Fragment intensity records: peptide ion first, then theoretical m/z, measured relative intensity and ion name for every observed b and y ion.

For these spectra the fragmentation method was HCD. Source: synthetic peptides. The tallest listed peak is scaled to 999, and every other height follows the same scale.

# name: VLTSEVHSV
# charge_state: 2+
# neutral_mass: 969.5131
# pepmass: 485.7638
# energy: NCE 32
"Ion m/z","RA","ion"
"118.086","110","y1"
"205.118","80","y2"
"213.160","490","b2"
"314.207","40","b3"
"342.177","719","y3"
"427.224","170","b8^2"
"441.246","160","y4"
"530.282","20","b5"
"570.288","100","y5"
"657.320","290","y6"
"758.368","999","y7"
"853.441","120","b8"
"871.452","200","y8"
END

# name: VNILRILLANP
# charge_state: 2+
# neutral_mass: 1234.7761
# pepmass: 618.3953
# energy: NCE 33
"Ion m/z","RA","ion"
"214.119","444","b2"
"301.151","361","y3"
"327.203","83","b3"
"355.240","55","b6^2"
"411.782","55","b7^2"
"414.235","28","y4"
"596.388","166","b5"
"709.472","194","b6"
"796.504","83","y7"
"822.556","527","b7"
"909.588","194","y8"
"935.640","999","b8"
"1006.677","55","b9"
"1022.672","333","y9"
"1136.715","55","y10"
END

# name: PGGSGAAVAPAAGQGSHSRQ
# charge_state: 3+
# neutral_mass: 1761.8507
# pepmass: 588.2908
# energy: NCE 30
"Ion m/z","RA","ion"
"155.081","121","b2"
"212.103","106","b3"
"264.138","30","y4^2"
"299.135","76","b4"
"303.178","30","y2"
"307.654","15","y5^2"
"336.165","61","y6^2"
"356.156","45","b5"
"390.210","106","y3"
"400.194","30","y7^2"
"427.194","151","b6"
"428.705","121","y8^2"
"464.223","136","y9^2"
"498.231","303","b7"
"499.742","30","y10^2"
"527.268","91","y4"
"548.268","999","y11^2"
"583.787","439","y12^2"
"597.299","288","b8"
"614.300","61","y5"
"633.321","136","y13^2"
"668.336","257","b9"
"668.839","136","y14^2"
"671.322","227","y6"
"704.358","45","y15^2"
"732.869","61","y16^2"
"776.385","30","y17^2"
"799.381","76","y7"
"804.896","61","y18^2"
"833.406","106","y19^2"
"836.426","76","b11"
"856.402","227","y8"
"907.463","15","b12"
"927.439","136","y9"
"998.476","61","y10"
"1095.529","333","y11"
"1166.566","91","y12"
"1265.635","15","y13"
END

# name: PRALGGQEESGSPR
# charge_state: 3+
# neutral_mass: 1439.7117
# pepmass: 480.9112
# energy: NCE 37
"Ion m/z","RA","ion"
"175.119","100","y1"
"254.161","130","b2"
"272.172","240","y2"
"325.198","90","b3"
"340.696","90","b7^2"
"359.204","130","y3"
"405.217","50","b8^2"
"416.225","480","y4"
"438.282","200","b4"
"495.304","200","b5"
"503.257","999","y5"
"552.325","470","b6"
"632.300","450","y6"
"680.384","440","b7"
"761.342","210","y7"
"809.426","220","b8"
"938.469","30","b9"
END